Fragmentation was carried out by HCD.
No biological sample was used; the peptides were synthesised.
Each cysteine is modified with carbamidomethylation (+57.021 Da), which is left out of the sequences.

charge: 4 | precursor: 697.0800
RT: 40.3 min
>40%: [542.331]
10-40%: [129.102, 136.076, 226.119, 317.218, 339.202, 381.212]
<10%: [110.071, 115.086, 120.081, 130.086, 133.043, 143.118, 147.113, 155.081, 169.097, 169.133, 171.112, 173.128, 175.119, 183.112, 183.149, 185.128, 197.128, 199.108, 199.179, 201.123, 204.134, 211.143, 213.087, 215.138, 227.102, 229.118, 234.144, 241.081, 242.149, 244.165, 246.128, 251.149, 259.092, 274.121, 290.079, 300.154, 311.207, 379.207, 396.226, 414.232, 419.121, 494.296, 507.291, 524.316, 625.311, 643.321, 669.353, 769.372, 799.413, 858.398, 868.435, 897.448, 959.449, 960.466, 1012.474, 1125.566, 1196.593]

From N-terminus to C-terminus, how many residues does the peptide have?
Peptide length = 24 residues.

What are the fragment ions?
y1 +K = 147.113; y2 +S = 234.144; y3 +F = 381.212; y7 = 897.448; y8 +D = 1012.474; y9 +L = 1125.566; y10 +A = 1196.593; b3 +AAV = 242.149; b4 +H = 379.207; b6 +YT = 643.321; b8 +VG = 799.413; b9 +C = 959.449; y1-H2O = 129.102; y1-NH3 = 130.086; b6-H2O = 625.311; a2 = 115.086; int EVA = 300.154; int CEE = 419.121; H immonium = 110.071; F immonium = 120.081; C(cam) immonium = 133.043; Y immonium = 136.076

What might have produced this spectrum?
  AAVHYTVGCLCEEVALDKEMQFSK (99%)